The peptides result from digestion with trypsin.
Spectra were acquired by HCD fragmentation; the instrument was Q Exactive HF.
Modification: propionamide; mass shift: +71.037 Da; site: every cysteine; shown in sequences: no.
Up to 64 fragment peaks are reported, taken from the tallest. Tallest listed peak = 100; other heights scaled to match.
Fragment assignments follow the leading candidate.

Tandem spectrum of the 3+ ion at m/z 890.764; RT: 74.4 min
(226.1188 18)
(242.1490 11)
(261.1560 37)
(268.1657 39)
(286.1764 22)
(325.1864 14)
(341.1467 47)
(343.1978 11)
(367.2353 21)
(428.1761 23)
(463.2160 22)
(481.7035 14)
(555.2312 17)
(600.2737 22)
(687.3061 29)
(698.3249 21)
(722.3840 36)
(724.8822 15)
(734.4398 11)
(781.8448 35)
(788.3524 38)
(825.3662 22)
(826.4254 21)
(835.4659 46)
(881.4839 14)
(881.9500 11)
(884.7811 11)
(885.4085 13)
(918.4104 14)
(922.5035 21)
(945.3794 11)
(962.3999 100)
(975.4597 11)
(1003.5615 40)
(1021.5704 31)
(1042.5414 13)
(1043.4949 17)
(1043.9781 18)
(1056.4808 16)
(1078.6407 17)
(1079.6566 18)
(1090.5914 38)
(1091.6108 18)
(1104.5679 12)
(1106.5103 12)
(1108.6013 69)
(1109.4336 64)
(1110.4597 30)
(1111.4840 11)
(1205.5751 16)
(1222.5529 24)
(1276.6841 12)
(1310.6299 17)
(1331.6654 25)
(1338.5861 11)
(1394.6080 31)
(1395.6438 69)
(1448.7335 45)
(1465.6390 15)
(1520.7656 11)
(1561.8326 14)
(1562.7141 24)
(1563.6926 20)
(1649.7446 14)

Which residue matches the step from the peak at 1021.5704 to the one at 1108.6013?
For a gap of 87.0309, the match is serine (S), with residue mass 87.0320.

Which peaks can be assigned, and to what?
226.1188 is internal PAG | 242.1490 is b3 | 261.1560 is y2 | 268.1657 is internal ATI-H2O | 286.1764 is internal ATI | 325.1864 is b4-H2O | 341.1467 is internal PAGD | 343.1978 is b4 | 463.2160 is y4 | 481.7035 is y8^2 | 555.2312 is y9^2 | 600.2737 is y5 | 687.3061 is y6 | 722.3840 is b7 | 724.8822 is b15^2 | 781.8448 is y14^2 | 788.3524 is y7 | 825.3662 is y15^2 | 835.4659 is b8 | 918.4104 is y17^2 | 922.5035 is b9 | 945.3794 is y8-NH3 | 962.3999 is y8 | 1003.5615 is b10-H2O | 1021.5704 is b10 | 1043.4949 is y19^2 | 1090.5914 is b11-H2O | 1108.6013 is b11 | 1205.5751 is b23^2 | 1222.5529 is y10 | 1276.6841 is b13 | 1394.6080 is y12 | 1448.7335 is b15 | 1465.6390 is y13 | 1561.8326 is b16 | 1562.7141 is y14 | 1649.7446 is y15

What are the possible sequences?
LGATIEHISVSPAGDLFCTSHSDNK - 0.99

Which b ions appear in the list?
b3, b4, b7, b8, b9, b10, b11, b13, b15, b16 and b23.

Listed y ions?
y2, y4, y5, y6, y7, y8, y9, y10, y12, y13, y14, y15, y17 and y19.

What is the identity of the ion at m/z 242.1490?
The annotation at m/z 242.1490 is b3, which stands for the first 3 residues (LGA), charge 1+.

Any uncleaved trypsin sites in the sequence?
Zero missed sites.